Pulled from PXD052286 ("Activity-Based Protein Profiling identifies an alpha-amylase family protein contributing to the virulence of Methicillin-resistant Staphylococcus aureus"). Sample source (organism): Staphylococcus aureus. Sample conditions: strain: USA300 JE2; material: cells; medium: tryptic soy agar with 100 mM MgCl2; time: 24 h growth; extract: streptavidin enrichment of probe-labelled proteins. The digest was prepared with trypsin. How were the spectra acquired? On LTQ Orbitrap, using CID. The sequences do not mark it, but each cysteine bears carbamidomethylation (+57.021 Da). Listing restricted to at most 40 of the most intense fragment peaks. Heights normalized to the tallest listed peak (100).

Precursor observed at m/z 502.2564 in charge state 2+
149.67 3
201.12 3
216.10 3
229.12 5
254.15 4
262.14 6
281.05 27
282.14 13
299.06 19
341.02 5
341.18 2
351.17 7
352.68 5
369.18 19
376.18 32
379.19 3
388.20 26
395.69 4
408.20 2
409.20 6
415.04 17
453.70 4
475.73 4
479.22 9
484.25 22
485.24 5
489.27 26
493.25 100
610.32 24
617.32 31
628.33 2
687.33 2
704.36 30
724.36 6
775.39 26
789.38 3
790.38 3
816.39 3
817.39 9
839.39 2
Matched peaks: a2 at 201.12, int. SQ at 216.10, b2 at 229.12, y2 at 262.14, b3-H2O at 282.14, y6^2 at 352.68, b4-H2O at 369.18, y3 at 376.18, y7-H2O^2 at 379.19, y7^2 at 388.20, y4 at 489.27, prec-H2O^2 at 493.25, b6-H2O at 610.32, y5 at 617.32, b6 at 628.33, y6-NH3 at 687.33, y6 at 704.36, b7-H2O at 724.36, y7 at 775.39, b8-H2O at 839.39
Likeliest peptide: EVASQINDK [secure]
Theoretical neutral mass: 1002.4982 Da | Precursor error: +0.1 ppm | Backbone bonds with an ion: 6 of 8 | Neutral mass: 1002.498 Da